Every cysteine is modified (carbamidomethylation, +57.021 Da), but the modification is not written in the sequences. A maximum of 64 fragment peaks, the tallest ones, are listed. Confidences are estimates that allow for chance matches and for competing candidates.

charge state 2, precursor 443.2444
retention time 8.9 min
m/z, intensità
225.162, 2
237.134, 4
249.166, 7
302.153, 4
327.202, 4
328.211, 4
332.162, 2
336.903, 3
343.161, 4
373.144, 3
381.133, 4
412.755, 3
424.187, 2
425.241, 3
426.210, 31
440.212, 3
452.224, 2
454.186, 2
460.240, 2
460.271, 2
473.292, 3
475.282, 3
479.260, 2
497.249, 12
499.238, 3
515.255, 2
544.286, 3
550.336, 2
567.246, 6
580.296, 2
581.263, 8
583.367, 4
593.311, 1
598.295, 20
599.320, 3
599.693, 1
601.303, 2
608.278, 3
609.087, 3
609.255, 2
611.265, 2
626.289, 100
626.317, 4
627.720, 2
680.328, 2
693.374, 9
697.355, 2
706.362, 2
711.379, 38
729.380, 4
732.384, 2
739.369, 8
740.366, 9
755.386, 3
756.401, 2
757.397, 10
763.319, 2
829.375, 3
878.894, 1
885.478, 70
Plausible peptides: {"RPGDAELK": 0.98}
Modified residues: none
Calculated monoisotopic mass: 884.4716 Da
Bond coverage: 5 of 7
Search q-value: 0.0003
Protein match: NAD(P) transhydrogenase subunit alpha part 1 (pntA, Q579I9)
Location: 76-83
Measured neutral mass: 884.474 Da
Assignments:
  237.13 b(2)-NH3
  426.21 b(4)
  460.27 y(4)
  497.25 b(5)
  598.30 a(6)
  608.28 b(6)-H2O
  609.26 b(6)-NH3
  626.29 b(6)
  711.38 y(7)-H2O
  729.38 y(7)
  739.37 b(7)
  885.48 prec

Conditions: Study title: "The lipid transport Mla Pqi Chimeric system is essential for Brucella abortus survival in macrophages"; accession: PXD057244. The biological source of the sample is Brucella abortus. The sample: material: cell lysate; extract: Strep-tag affinity pull-down of MpcA (MagStrep XT beads). Proteolysis was carried out with trypsin. Recorded on timsTOF Pro.